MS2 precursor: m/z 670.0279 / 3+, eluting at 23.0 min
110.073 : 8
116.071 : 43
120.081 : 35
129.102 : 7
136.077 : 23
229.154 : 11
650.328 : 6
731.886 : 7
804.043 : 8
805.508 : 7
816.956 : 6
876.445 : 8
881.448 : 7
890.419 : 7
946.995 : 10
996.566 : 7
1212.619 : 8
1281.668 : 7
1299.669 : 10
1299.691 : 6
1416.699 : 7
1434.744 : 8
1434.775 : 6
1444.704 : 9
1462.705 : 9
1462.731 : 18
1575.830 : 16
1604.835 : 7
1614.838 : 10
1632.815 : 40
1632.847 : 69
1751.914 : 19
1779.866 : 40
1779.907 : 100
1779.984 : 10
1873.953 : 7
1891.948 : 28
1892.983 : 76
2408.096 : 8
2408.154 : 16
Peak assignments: y1 = 116.071, y2 = 229.154, b8 = 996.566, b11 = 1299.691, b12 = 1462.731, b12 2+ = 731.886, b13 = 1575.830, b14 = 1632.847, b15 = 1779.907, b16 = 1892.983, b16 2+ = 946.995, b11-H2O = 1281.668, b14-H2O = 1614.838, b15-H2O 2+ = 881.448, a12 = 1434.744, a15 = 1751.914, imm. H = 110.073, imm. F = 120.081, imm. Y = 136.077
Hits: {"LGRKLQHYTDSYLGFLP": "90%"}
Modifications: none; Precursor mass error: +2.0 ppm; Backbone bonds with an ion: 7 of 16; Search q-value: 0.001; Precursor neutral mass: 2007.062 Da; Residues whose order the peaks leave open: L1-Y8, T9-S11

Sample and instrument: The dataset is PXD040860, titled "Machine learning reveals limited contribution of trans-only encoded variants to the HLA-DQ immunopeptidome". The sample under study is from Homo sapiens. Conditions of this sample: run type: fraction series; strain: IHW09061; material: HLA-homozygous B lymphoblastoid cells; medium: RPMI with 15% fetal bovine serum and sodium pyruvate; extract: HLA-DQ-bound peptides (SPVL3 antibody affinity eluate); fraction: RP-HPLC fraction 24. Digestion protocol: none (no protease). Measured on TripleTOF 5600.